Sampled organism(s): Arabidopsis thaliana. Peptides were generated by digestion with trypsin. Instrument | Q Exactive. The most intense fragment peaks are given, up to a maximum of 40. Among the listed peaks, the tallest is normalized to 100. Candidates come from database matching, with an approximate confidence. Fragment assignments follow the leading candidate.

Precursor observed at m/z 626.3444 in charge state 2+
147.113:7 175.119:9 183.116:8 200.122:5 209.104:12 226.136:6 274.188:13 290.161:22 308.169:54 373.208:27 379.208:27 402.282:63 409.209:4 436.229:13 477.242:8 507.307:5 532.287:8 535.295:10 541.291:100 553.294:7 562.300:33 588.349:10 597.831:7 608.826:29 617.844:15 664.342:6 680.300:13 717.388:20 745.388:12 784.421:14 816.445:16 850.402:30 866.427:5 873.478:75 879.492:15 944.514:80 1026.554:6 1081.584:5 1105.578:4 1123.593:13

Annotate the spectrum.
y1+ +K: 147.113
y3+ +VR: 402.282
y5+ +AD: 588.349
y6+ +E: 717.388
y7+ +V: 816.445
y8+ +G: 873.478
y9+ +A: 944.514
y10+ +H: 1081.584
y10++: 541.291
y11++ +L: 597.831
b3+ +GLH: 308.169
b4+ +A: 379.208
b5+ +G: 436.229
b6+ +V: 535.295
b7+ +E: 664.342
b9+ +AD: 850.402
b11+ +VR: 1105.578
b11++: 553.294
y10-H2O++: 532.287
b3-H2O+: 290.161
a6+: 507.307
int HA: 209.104

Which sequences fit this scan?
GLHAGVEADVRK [99%]